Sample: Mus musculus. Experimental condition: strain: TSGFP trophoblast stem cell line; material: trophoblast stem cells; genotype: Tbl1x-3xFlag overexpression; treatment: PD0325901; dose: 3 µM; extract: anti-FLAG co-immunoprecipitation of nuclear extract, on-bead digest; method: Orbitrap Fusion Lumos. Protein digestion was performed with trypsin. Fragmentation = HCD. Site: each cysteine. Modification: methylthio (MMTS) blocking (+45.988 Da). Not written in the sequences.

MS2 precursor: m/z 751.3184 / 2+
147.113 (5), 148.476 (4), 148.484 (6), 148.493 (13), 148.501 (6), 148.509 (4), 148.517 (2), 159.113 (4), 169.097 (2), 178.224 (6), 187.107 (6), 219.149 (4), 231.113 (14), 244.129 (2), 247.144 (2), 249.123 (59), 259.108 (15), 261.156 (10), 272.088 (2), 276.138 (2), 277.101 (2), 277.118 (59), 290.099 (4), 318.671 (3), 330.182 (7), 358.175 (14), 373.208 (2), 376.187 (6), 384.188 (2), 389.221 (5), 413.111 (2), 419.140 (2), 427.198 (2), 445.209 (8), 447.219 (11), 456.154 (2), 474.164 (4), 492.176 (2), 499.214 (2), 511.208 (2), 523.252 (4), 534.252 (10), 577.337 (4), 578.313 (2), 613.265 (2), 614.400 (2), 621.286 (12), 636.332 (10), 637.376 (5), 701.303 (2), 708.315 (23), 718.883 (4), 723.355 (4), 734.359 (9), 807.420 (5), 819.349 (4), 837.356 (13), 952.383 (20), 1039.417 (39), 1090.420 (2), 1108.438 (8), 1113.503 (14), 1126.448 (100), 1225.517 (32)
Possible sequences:
#1 EFVSSDESSSGENK - 0.99
Mods: none; Matched intensity: 75%; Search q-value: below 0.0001; Species: Mus musculus
Peak identities:
* 147.113 = y1+
* 159.113 = internal VS-CO
* 169.097 = internal VS-H2O
* 187.107 = internal VS
* 219.149 = internal FV-CO
* 244.129 = y2-NH3+
* 247.144 = internal FV
* 249.123 = a2+
* 259.108 = b2-H2O+
* 261.156 = y2+
* 272.088 = internal SSD-H2O
* 277.118 = b2+
* 290.099 = internal SSD
* 358.175 = b3-H2O+
* 376.187 = b3+
* 419.140 = internal SSDE
* 445.209 = b4-H2O+
* 447.219 = y4+
* 511.208 = y10-H2O++
* 534.252 = y5+
* 613.265 = y12++
* 621.286 = y6+
* 708.315 = y7+
* 819.349 = y8-H2O+
* 837.356 = y8+
* 952.383 = y9+
* 1039.417 = y10+
* 1108.438 = y11-H2O+
* 1126.448 = y11+
* 1225.517 = y12+